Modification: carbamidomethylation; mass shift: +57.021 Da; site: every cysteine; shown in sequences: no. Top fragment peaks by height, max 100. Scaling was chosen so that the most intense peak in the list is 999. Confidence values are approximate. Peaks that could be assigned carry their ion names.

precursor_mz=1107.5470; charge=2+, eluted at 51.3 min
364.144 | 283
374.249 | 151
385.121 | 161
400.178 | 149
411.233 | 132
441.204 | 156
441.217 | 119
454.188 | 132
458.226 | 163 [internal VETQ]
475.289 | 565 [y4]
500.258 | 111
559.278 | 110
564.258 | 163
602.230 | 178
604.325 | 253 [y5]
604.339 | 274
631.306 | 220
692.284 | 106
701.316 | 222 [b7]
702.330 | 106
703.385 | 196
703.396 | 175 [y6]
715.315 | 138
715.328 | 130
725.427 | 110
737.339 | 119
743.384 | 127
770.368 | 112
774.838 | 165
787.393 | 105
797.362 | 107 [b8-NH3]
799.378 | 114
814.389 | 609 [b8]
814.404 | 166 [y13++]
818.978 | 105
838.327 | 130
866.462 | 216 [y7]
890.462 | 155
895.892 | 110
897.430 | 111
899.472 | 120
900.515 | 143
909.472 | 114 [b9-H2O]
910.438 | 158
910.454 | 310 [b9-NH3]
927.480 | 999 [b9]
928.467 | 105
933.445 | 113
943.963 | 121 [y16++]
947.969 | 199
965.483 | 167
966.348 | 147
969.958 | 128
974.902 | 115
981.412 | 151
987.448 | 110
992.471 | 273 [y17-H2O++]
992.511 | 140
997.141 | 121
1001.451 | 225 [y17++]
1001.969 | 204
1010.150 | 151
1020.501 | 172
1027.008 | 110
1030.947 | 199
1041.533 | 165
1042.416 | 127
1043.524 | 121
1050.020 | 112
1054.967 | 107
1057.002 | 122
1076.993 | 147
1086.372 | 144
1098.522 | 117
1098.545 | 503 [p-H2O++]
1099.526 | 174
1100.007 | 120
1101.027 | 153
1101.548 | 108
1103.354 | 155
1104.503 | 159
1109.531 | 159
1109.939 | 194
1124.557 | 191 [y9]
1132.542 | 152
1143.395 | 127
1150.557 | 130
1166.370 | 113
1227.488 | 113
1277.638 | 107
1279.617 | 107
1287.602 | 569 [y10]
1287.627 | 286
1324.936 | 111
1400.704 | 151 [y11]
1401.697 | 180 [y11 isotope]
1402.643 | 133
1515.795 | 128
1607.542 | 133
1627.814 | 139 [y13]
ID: IVDSDGNLIYEEYVETQVK
Confidence: almost certain, 99%
Elemental formula: C98H152N22O36 | Theoretical neutral mass: 2213.0740 Da | Error: +2.5 ppm | Intensity explained: 36% | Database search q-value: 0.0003 | Source protein: Uncharacterized protein (NEF87_002897, A0ABY6HW77) | Observed mass: 2213.079 Da | Stretches of unproven order: I1-V2, S4-G6, T16-K19

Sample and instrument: The sample comes from Candidatus Lokiarchaeum ossiferum. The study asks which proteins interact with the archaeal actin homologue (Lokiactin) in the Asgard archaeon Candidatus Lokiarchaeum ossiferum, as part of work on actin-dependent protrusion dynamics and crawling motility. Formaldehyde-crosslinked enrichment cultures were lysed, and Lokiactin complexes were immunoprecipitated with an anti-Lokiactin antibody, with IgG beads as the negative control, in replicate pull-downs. Conditions of this sample: material: formaldehyde-crosslinked cell lysate; treatment: anti-Lokiactin antibody pull-down; extract: immunoprecipitation, on-bead digest. The protease here was trypsin. Measured on timsTOF HT.